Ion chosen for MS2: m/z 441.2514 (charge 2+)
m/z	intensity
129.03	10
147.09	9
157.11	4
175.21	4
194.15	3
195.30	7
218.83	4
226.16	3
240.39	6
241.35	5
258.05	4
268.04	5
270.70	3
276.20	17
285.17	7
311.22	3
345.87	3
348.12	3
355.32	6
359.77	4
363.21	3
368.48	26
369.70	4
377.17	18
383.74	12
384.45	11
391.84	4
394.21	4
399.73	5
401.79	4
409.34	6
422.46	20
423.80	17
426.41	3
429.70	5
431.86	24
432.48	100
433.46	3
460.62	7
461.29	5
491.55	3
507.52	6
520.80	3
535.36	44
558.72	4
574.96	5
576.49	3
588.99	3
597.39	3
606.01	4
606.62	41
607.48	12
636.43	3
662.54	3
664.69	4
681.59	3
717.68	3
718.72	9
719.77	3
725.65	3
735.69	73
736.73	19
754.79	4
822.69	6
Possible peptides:
1. RQHIAEK, confident, 99%
Modifications: none; Elemental formula: C37H64N14O11; Calculated mass: 880.4879 Da; Mass error: +0.4 ppm; Intensity explained: 59%; Bond coverage: 6 of 6; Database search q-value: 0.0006; Measured neutral mass: 880.488 Da
Explained peaks:
129.03	10	a1 or y1-H2O
147.09	9	y1
157.11	4	none
175.21	4	none
194.15	3	none
195.30	7	none
218.83	4	none
226.16	3	none
240.39	6	none
241.35	5	none
258.05	4	none
268.04	5	none
270.70	3	none
276.20	17	y2
285.17	7	b2
311.22	3	none
345.87	3	none
348.12	3	none
355.32	6	none
359.77	4	none
363.21	3	none
368.48	26	b6^2
369.70	4	none
377.17	18	none
383.74	12	none
384.45	11	none
391.84	4	none
394.21	4	none
399.73	5	none
401.79	4	none
409.34	6	none
422.46	20	b3
423.80	17	none
426.41	3	none
429.70	5	none
431.86	24	none
432.48	100	precursor-H2O^2
433.46	3	none
460.62	7	none
461.29	5	none
491.55	3	none
507.52	6	none
520.80	3	none
535.36	44	b4
558.72	4	none
574.96	5	none
576.49	3	none
588.99	3	none
597.39	3	y5
606.01	4	none
606.62	41	b5
607.48	12	b5 M+1
636.43	3	none
662.54	3	none
664.69	4	none
681.59	3	none
717.68	3	none
718.72	9	none
719.77	3	none
725.65	3	y6
735.69	73	b6
736.73	19	b6 M+1
754.79	4	none
822.69	6	none

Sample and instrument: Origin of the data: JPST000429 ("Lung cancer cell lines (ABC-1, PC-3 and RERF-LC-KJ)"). Source species: Homo sapiens. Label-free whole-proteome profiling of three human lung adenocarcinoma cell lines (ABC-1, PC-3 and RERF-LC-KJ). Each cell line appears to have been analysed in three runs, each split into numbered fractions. The sample: strain: PC-3; material: cells; health: lung adenocarcinoma. Digestion: trypsin. MS/MS on LTQ Orbitrap, fragmentation by CID. Expect fragment mass errors of up to 0.5 m/z.